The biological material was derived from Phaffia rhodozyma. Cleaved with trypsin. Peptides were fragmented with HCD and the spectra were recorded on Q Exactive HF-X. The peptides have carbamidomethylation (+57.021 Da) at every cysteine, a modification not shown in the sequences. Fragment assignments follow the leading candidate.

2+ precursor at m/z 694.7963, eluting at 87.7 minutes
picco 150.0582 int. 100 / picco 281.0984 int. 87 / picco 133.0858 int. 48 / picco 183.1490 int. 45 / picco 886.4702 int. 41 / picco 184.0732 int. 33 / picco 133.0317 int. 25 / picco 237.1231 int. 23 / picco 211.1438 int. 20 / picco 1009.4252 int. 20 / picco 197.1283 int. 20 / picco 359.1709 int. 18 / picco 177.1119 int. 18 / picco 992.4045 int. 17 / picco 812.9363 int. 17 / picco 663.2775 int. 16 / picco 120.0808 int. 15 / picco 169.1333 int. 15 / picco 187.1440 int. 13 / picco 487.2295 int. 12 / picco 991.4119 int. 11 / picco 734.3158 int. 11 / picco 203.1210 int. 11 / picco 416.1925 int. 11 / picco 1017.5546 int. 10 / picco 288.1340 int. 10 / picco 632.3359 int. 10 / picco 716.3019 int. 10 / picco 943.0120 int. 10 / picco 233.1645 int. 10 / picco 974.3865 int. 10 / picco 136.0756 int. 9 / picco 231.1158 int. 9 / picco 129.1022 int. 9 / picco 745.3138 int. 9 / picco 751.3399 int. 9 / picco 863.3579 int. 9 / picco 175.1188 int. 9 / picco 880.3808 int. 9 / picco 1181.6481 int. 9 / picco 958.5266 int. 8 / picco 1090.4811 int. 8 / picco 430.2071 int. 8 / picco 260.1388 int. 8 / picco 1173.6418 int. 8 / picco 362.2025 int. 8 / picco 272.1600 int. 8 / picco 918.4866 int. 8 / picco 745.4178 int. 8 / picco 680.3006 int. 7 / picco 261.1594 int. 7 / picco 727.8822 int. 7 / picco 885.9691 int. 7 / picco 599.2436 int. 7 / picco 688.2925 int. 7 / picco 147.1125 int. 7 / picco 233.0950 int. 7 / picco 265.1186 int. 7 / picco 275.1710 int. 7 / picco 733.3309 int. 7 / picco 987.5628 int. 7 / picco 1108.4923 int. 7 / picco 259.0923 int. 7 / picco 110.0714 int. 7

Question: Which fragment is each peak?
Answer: imm F 120.0808, imm Y 136.0756, y1 150.0582, a2 237.1231, b2 265.1186, y2 281.0984, int(PFN) 359.1709, int(GPFN) 416.1925, int(PFNA) 430.2071, b6-NH3 663.2775, b6 680.3006, int(PFNAEE) 688.2925, b7-H2O 733.3309, b7-NH3 734.3158, b7 751.3399, b8-NH3 863.3579, b8 880.3808, b9-H2O 991.4119, b9-NH3 992.4045, b9 1009.4252, b10-H2O 1090.4811, b10 1108.4923

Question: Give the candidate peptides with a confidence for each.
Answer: TYGPFNAEEVMM (0.99)

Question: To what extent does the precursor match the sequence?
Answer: From the calculated m/z, 694.7967, an error of -0.6 ppm follows.

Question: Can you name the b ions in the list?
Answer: b2, b6, b7, b8, b9 and b10.

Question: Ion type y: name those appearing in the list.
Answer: y1 and y2.

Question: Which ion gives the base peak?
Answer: The ion at m/z 150.0582 is y1, corresponding to the last residue (M), charge 1+.